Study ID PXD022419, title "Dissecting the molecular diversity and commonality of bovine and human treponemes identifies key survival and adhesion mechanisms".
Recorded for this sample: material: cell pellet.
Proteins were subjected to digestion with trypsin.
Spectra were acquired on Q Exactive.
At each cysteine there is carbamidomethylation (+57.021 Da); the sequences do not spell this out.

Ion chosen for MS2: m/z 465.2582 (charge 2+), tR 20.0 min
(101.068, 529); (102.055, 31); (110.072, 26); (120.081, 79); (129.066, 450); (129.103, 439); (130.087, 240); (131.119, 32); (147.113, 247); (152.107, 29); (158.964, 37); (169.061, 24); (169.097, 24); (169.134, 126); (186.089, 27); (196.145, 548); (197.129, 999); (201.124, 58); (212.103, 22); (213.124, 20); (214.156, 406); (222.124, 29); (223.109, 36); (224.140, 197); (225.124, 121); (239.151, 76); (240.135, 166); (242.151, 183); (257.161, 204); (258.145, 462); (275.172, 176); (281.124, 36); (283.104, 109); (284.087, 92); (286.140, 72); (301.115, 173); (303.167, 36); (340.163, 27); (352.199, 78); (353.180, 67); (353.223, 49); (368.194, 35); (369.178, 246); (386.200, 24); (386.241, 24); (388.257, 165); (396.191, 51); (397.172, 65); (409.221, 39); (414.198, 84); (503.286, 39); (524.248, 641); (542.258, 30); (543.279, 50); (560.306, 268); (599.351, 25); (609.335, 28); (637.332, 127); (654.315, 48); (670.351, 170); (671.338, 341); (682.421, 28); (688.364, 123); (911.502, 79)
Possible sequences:
* QIQGDIQK - confident, 99%
Formula: C39H68N12O14
Matched intensity: 54%
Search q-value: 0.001
Residues the ladder does not order: Q1-I2
Peak annotations:
(101.068, 529) = n/a; (102.055, 31) = n/a; (110.072, 26) = n/a; (120.081, 79) = n/a; (129.066, 450) = n/a; (129.103, 439) = y1-H2O; (130.087, 240) = y1-NH3; (131.119, 32) = n/a; (147.113, 247) = y1; (152.107, 29) = n/a; (158.964, 37) = n/a; (169.061, 24) = n/a; (169.097, 24) = n/a; (169.134, 126) = n/a; (186.089, 27) = internal QG; (196.145, 548) = n/a; (197.129, 999) = n/a; (201.124, 58) = n/a; (212.103, 22) = n/a; (213.124, 20) = n/a; (214.156, 406) = a2; (222.124, 29) = n/a; (223.109, 36) = n/a; (224.140, 197) = b2-H2O; (225.124, 121) = b2-NH3; (239.151, 76) = n/a; (240.135, 166) = n/a; (242.151, 183) = b2; (257.161, 204) = y2-H2O; (258.145, 462) = y2-NH3; (275.172, 176) = y2; (281.124, 36) = n/a; (283.104, 109) = n/a; (284.087, 92) = n/a; (286.140, 72) = internal GDI; (301.115, 173) = internal QGD; (303.167, 36) = n/a; (340.163, 27) = n/a; (352.199, 78) = b3-H2O; (353.180, 67) = b3-NH3; (353.223, 49) = n/a; (368.194, 35) = n/a; (369.178, 246) = n/a; (386.200, 24) = n/a; (386.241, 24) = n/a; (388.257, 165) = y3; (396.191, 51) = n/a; (397.172, 65) = n/a; (409.221, 39) = b4-H2O; (414.198, 84) = internal IQGD; (503.286, 39) = y4; (524.248, 641) = b5-H2O; (542.258, 30) = b5; (543.279, 50) = y5-NH3; (560.306, 268) = y5; (599.351, 25) = n/a; (609.335, 28) = n/a; (637.332, 127) = b6-H2O; (654.315, 48) = n/a; (670.351, 170) = y6-H2O; (671.338, 341) = y6-NH3; (682.421, 28) = n/a; (688.364, 123) = y6; (911.502, 79) = n/a